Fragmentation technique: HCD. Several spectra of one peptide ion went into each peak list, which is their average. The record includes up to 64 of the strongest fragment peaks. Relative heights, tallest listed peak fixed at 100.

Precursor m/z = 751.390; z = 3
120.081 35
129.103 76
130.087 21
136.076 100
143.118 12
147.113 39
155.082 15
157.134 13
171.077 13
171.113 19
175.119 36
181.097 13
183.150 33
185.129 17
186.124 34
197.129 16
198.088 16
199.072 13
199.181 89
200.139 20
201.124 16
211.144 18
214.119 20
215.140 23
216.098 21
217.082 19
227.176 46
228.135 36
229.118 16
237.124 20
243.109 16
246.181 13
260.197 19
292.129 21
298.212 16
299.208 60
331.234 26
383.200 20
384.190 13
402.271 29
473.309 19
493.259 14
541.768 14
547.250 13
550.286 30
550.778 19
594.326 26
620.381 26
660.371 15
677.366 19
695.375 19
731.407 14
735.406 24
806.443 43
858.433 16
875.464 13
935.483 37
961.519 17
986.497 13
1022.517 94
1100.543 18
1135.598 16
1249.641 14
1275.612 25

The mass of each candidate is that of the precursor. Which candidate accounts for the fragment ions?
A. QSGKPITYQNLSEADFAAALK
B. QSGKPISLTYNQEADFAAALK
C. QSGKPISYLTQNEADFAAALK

QSGKPITYQNLSEADFAAALK, listed as A.

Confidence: 99%
Peak identities: 147.113: y1+ | 260.197: y2+ | 331.234: y3+ | 402.271: y4+ | 473.309: y5+ | 620.381: y6+ | 735.406: y7+ | 806.443: y8+ | 935.483: y9+ | 1022.517: y10+ | 1135.598: y11+ | 1249.641: y12+ | 216.098: b2+ | 875.464: b8+ | 129.103: y1-H2O+ | 130.087: y1-NH3+ | 198.088: b2-H2O+ | 199.072: b2-NH3+ | 383.200: b4-H2O+ | 384.190: b4-NH3+ | 594.326: b6-NH3+ | 695.375: b7-NH3+ | 858.433: b8-NH3+ | 986.497: b9-NH3+ | 493.259: b9-H2O++ | 1100.543: b10-NH3+ | 550.286: b10-H2O++ | 550.778: b10-NH3++ | 157.134: internal AL-CO | 183.150: internal PI-CO | 185.129: internal AL | 186.124: internal GK | 197.129: internal IT-H2O | 200.139: internal NL-CO | 201.124: internal LS | 211.144: internal PI | 214.119: internal AAA | 215.140: internal IT | 217.082: internal SE | 228.135: internal NL | 243.109: internal QN | 292.129: internal YQ | 120.081: imm F | 136.076: imm Y